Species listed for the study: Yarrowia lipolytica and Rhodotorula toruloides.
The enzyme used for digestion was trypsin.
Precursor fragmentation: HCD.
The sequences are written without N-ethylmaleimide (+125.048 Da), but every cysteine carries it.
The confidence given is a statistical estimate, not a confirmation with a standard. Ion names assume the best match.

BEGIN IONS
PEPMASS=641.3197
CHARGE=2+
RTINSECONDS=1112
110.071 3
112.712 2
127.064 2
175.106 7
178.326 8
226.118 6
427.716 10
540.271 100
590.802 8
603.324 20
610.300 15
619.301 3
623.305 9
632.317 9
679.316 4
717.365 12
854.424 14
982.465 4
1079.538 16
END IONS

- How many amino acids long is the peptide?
  Number of residues: 11.

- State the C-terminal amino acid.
  R, that is, arginine.

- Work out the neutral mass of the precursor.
  1280.625 Da. Working: subtract the proton mass 1.00728 from the m/z, then multiply by 2.

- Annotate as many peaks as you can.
  603.324 (y5+), 717.365 (y6+), 854.424 (y7+), 427.716 (y7++), 1079.538 (y9+), 540.271 (y9++), 679.316 (b6+), 175.106 (a2+), 632.317 (parent-H2O++), 226.118 (internal PQ), 110.071 (immonium H)

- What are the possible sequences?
  TTPQHNPYAPR
Confidence in the match: firm
Runners-up: nothing close